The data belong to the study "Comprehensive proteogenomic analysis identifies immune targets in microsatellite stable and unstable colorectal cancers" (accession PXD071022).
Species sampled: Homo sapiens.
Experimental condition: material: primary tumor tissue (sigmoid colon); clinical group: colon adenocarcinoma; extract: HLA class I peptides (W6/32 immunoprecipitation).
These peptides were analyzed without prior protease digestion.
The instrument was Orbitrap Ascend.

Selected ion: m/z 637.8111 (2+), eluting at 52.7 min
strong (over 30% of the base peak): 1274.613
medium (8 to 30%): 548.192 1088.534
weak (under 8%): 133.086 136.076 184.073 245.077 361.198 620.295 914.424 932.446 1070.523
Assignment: GERDVEVERW
Est. probability: 0.90
Modified residues: none
Elemental formula: C54H83N17O19
Precursor mass error: +2.0 ppm
Share of listed intensity explained: 76%
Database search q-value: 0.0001
Protein match: Plectin (PLEC, Q15149)
Identified fragments: 361.198 (y2) | 914.424 (b8) | 932.446 (y7) | 1070.523 (b9) | 1274.613 (parent)